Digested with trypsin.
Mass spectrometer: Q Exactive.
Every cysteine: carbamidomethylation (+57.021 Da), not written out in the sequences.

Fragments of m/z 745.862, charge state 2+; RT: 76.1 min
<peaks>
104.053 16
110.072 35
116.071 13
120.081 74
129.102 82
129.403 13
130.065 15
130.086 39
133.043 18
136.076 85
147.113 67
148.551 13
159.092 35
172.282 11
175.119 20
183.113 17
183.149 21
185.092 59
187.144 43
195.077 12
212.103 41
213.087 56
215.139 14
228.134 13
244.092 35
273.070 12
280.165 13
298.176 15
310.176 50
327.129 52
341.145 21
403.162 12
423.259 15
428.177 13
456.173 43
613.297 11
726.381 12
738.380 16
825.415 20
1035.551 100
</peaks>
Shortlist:
1) DPNEPISWELYK | 99%
Monoisotopic mass: 1489.7089 Da; Neutral mass: 1489.709 Da; Peptide ends: one end was not made by the enzyme
Annotated peaks:
<peaks>
104.053 16 ?
110.072 35 ?
116.071 13 ?
120.081 74 ?
129.102 82 y1-H2O
129.403 13 ?
130.065 15 ?
130.086 39 y1-NH3
133.043 18 ?
136.076 85 imm. Y
147.113 67 y1
148.551 13 ?
159.092 35 imm. W
172.282 11 ?
175.119 20 ?
183.113 17 ?
183.149 21 ?
185.092 59 a2
187.144 43 ?
195.077 12 b2-H2O
212.103 41 internal PN
213.087 56 b2
215.139 14 ?
228.134 13 ?
244.092 35 internal NE
273.070 12 ?
280.165 13 internal PIS-H2O
298.176 15 internal PIS
310.176 50 y2
327.129 52 b3
341.145 21 internal PNE
403.162 12 internal SWE
423.259 15 y3
428.177 13 a4
456.173 43 b4
613.297 11 internal PISWE
726.381 12 internal PISWEL
738.380 16 y5
825.415 20 y6
1035.551 100 y8
</peaks>